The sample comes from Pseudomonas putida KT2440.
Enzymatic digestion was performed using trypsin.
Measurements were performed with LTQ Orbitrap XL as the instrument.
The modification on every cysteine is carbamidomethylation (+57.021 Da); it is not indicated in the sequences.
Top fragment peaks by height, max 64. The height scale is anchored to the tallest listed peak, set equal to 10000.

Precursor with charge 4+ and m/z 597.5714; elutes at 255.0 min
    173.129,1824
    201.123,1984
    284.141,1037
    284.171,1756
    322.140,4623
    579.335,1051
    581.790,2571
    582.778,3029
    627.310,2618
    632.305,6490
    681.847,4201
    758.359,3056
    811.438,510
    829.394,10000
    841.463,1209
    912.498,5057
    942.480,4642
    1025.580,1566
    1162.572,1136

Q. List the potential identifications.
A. LKVEEIEALVTGYIAMNTQHK (confidence 99%)

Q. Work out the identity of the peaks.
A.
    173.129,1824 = internal-VT-CO
    201.123,1984 = internal-VT
    284.141,1037 = none
    284.171,1756 = y2
    322.140,4623 = internal-TGY
    579.335,1051 = none
    581.790,2571 = y10++
    582.778,3029 = none
    627.310,2618 = y5
    632.305,6490 = y11++
    681.847,4201 = y12++
    758.359,3056 = y6
    811.438,510 = none
    829.394,10000 = y7
    841.463,1209 = b7
    912.498,5057 = b8
    942.480,4642 = y8
    1025.580,1566 = b9
    1162.572,1136 = y10

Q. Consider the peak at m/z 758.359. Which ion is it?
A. m/z 758.359 is labelled y6, which refers to the last 6 residues (MNTQHK), charge 1+.

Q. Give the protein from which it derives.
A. Dipeptide ABC transporter-periplasmic binding protein (dppA-I, Q88PG8), residues 290 to 310.